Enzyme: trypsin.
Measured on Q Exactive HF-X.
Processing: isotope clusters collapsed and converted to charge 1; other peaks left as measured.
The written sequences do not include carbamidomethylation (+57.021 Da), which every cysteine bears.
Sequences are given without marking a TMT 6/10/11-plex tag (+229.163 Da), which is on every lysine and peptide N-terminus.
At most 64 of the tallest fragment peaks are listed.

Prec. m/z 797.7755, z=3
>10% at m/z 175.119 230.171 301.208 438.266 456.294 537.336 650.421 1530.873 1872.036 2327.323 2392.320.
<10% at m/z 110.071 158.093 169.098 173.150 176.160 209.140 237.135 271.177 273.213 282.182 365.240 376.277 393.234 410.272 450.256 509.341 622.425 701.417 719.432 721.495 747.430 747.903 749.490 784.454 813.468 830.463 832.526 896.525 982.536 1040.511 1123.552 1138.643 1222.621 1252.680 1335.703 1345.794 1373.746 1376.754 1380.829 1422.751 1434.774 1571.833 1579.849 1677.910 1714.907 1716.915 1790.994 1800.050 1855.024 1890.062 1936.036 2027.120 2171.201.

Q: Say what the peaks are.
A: 175.119: y1 | 456.294: y4 | 982.536: y9 | 1138.643: y10 | 1252.680: y11 | 301.208: b1 | 438.266: b2 | 537.336: b3 | 650.421: b4 | 749.490: b5 | 896.525: b6 | 1936.036: b16 | 158.093: y1-NH3 | 271.177: y2-NH3 | 1677.910: y16-CH4SO | 1790.994: y17-CH4SO | 1890.062: y18-CH4SO | 2027.120: y19-CH4SO | 832.526: b6-CH4SO | 1345.794: b11-CH4SO | 1872.036: b16-CH4SO | 273.213: a1 | 410.272: a2 | 509.341: a3 | 622.425: a4 | 721.495: a5 | 169.098: int. PA | 209.140: int. HV-CO | 237.135: int. HV | 282.182: int. PAL | 110.071: imm(H) | 230.171: tag ion

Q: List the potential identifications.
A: AHVIVM[+15.9949]AATNRPNSIDPALR
Probability correct: 99%

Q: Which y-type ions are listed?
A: y1, y4, y9, y10 and y11.

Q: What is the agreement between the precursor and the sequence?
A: The expected m/z is 797.7758, making the error -0.4 ppm.

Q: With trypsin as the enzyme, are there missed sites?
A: No.